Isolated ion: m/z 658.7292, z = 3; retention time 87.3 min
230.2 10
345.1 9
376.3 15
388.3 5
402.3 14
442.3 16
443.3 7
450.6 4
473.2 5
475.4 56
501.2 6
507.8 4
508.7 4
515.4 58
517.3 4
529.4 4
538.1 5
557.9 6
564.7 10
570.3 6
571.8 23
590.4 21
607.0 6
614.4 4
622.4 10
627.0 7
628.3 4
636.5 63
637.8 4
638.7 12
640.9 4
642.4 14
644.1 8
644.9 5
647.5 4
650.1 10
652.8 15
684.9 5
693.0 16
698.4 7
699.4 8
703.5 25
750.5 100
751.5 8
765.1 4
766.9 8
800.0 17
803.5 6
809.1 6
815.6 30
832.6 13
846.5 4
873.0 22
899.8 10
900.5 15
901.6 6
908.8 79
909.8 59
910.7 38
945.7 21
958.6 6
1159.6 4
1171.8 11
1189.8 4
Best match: [TMT6plex]-DTK[TMT6plex]PELEIDVK[TMT6plex] - 99%
PTMs: a TMT 6/10/11-plex tag on the N-terminus, a TMT 6/10/11-plex tag on K3 and a TMT 6/10/11-plex tag on K11; Matched intensity: 54%; Protein match: Nibrin (NBN, O60934); Species: Homo sapiens; Residues the ladder does not order: none
Assigned peaks: y(1) (376.3); y(2) (475.4); y(3) (590.4); y(4) (703.5); y(5) (832.6); y(6) (945.7); y(8) (1171.8); y(9)(2+) (765.1); y(10)(2+) (815.6); b(1) (345.1); b(3) (803.5); b(3)(2+) (402.3); b(4) (900.5); b(5)(2+) (515.4); b(6)(2+) (571.8); b(7)(2+) (636.5); b(8)(2+) (693.0); b(9)(2+) (750.5); b(10)(2+) (800.0); precursor-H2O(3+) (652.8); b(4) iso1 (901.6)

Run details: The biological source of the sample is Homo sapiens. Sample conditions: run type: fraction series; strain: Jurkat; material: cells; health: T-cell acute lymphoblastic leukemia cell line; time: 4 hours; tmt channels: vehicle (DMSO) x3, ALV1 1 µM, ALV2 1 µM; fraction: 11. Proteolysis: trypsin. Acquired on Orbitrap Fusion Lumos with CID. Fragment m/z values are accurate only to about 0.5.